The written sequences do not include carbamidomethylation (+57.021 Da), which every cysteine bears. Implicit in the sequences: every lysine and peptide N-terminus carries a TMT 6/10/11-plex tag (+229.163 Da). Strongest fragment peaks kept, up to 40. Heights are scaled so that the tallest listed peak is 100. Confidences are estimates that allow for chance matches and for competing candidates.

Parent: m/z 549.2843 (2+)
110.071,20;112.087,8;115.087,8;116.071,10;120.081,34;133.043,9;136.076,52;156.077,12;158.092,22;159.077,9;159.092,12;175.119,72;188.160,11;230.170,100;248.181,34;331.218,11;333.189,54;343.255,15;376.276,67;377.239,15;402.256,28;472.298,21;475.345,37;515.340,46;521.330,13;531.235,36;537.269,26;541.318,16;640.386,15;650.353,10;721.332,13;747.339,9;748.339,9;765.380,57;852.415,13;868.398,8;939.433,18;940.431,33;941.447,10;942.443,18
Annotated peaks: 175.119 -> y1; 333.189 -> y3; 721.332 -> y6; 377.239 -> b1; 537.269 -> b2; 650.353 -> b3; 765.380 -> b4; 852.415 -> b5; 158.092 -> y1-NH3; 112.087 -> immonium R-NH3; 120.081 -> immonium F; 133.043 -> immonium C(cam); 230.170 -> whole tag
Possible identities:
1) FCLDSAR [0.99]
PTMs: only the fixed ones; Molecular formula: C44[13C]4H77N12[15N]O14S; Share of listed intensity explained: 43%; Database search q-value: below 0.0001; Source protein: Protein FAM193A (FAM193A, P78312); Stretches of unproven order: none

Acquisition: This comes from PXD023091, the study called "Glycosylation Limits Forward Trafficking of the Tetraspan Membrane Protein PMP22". Material from Homo sapiens was analysed. Conditions of this sample: strain: HEK293; material: cell lysate; treatment: anti-myc co-immunoprecipitation (PMP22 bait); extract: anti-myc immunoprecipitate; method: TMT 6-plex, MudPIT LC-MS/MS. The proteins were cleaved with trypsin. Fragmented using HCD.